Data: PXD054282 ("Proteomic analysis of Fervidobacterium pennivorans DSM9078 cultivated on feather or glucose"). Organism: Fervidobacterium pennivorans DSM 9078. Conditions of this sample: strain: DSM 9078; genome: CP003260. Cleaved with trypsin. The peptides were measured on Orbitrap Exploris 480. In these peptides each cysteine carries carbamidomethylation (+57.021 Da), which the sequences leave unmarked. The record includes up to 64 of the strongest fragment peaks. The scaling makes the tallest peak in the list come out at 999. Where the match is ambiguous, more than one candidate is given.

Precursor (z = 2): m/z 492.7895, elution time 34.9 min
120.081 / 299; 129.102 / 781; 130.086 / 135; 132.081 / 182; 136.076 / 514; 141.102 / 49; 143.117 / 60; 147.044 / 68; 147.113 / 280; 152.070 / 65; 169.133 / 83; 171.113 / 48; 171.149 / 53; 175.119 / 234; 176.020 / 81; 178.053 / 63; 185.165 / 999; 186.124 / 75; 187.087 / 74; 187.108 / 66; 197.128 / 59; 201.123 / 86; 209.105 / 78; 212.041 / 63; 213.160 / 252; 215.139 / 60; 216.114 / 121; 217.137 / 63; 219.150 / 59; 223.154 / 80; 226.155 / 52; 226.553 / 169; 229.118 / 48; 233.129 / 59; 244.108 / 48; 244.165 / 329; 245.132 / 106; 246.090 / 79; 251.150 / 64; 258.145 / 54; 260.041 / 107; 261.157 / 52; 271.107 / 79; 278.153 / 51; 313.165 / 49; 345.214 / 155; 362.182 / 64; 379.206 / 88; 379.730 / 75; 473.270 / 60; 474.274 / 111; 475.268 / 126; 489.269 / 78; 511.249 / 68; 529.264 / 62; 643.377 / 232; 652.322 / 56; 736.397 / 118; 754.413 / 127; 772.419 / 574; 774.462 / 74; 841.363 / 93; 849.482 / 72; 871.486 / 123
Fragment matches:
m/z 129.102: y1-H2O
m/z 130.086: y1-NH3
m/z 147.113: y1
m/z 185.165: a2
m/z 213.160: b2
m/z 226.155: y2-H2O
m/z 244.165: y2
m/z 345.214: y3
m/z 473.270: y4
m/z 643.377: y6
m/z 754.413: y7-H2O
m/z 772.419: y7
m/z 871.486: y8
Possible peptides:
1. LVEGIQTPK, secure, 99%
Mods: none | Calculated mass: 983.5651 Da | Precursor mass error: -0.7 ppm | Matched intensity: 46% | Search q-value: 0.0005 | Observed mass: 983.564 Da